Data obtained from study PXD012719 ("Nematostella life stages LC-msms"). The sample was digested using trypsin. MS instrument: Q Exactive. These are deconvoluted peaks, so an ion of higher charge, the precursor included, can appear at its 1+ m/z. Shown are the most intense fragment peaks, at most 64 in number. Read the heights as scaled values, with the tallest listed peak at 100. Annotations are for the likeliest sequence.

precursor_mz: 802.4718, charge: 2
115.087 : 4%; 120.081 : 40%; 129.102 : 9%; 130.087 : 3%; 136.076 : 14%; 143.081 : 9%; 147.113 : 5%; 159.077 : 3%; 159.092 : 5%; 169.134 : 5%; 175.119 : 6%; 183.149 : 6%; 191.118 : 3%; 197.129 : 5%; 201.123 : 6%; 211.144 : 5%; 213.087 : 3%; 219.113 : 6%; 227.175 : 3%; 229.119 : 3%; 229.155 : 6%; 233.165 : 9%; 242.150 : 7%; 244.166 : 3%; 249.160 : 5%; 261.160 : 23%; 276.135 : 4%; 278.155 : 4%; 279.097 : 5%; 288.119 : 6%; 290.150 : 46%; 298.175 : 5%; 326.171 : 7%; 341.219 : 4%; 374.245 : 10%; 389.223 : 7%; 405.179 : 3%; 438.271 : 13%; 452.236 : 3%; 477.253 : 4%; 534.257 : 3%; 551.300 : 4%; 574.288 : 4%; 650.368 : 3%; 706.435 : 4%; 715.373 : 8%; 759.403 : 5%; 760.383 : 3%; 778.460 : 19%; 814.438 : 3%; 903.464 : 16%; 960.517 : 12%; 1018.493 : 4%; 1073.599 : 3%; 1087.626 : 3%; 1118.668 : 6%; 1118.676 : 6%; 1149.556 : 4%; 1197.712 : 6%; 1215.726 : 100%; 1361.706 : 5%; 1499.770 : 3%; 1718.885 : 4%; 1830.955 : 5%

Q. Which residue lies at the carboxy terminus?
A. K, lysine.

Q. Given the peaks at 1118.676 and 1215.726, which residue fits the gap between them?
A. With a residue mass of 97.053, proline (P) matches the gap of 97.050.

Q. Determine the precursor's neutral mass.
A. A neutral mass of 1602.929 Da follows from (m/z − 1.00728) × 2.

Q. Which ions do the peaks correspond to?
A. 115.087 [a(1)] | 120.081 [imm F] | 129.102 [y(1)-H2O] | 130.087 [y(1)-NH3] | 143.081 [b(1)] | 147.113 [y(1)] | 159.092 [imm W] | 169.134 [int VP-CO] | 197.129 [int VP] | 244.166 [y(2)] | 290.150 [b(2)] | 341.219 [y(3)] | 389.223 [b(3)] | 438.271 [y(4)] | 551.300 [int PPGWI] | 650.368 [int PPGWIV] | 1118.676 [y(10)] | 1215.726 [y(11)]

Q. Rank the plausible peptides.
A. [Carbamyl]-VFVPPGWIVKPPPK
Estimated confidence: fairly confident

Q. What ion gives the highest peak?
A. m/z 1215.726 represents y(11), namely the last 11 residues (PPGWIVKPPPK), charge 1+.

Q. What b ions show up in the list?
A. b1, b2 and b3.

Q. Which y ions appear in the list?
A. y1, y2, y3, y4, y10 and y11.

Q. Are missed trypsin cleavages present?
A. None present.